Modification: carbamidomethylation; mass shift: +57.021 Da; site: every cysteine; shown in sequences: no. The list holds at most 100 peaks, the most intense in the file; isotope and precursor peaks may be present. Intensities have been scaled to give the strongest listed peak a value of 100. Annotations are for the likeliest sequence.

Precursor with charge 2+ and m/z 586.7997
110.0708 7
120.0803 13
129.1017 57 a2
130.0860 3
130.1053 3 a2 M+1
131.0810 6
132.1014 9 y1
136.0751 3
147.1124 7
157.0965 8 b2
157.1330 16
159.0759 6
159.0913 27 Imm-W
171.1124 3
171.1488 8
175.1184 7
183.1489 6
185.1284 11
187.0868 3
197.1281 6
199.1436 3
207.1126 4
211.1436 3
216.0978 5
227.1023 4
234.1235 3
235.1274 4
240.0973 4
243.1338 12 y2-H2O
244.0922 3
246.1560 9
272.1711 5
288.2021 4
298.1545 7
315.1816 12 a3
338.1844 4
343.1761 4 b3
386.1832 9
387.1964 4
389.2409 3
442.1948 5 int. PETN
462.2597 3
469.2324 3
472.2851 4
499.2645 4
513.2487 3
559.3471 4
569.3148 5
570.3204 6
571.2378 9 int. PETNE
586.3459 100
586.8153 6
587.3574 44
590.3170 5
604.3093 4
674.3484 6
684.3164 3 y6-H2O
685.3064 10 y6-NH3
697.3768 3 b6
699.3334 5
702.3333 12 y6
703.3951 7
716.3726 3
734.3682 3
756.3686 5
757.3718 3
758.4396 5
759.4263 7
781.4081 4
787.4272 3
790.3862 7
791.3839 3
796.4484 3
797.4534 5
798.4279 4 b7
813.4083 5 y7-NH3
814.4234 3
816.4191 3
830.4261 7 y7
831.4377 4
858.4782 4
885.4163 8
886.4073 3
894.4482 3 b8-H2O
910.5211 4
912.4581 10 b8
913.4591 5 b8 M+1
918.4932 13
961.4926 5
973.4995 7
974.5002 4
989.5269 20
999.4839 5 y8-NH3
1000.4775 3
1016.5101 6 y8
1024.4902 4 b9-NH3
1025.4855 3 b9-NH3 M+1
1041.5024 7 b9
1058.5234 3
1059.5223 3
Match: GVWKPETNEI - 99%
Mods: none
Molecular formula: C53H81N13O17
Mass error: -2.1 ppm
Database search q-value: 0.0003
Protein: Trimeric intracellular cation channel type A (TMEM38A, Q9H6F2)
Taxon: Homo sapiens
Precursor neutral mass: 1171.585 Da
Termini: one end was not made by the enzyme
Residues the ladder does not order: G1-V2, P5-E6

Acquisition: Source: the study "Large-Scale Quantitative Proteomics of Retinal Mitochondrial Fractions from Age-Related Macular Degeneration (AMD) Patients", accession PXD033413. The sample material stems from Homo sapiens. Sample conditions: material: retinal pigment epithelium, organelle-enriched fraction; clinical group: early AMD (Minnesota Grading System stage 2). The digestion used trypsin. MS instrument: Orbitrap Fusion Lumos.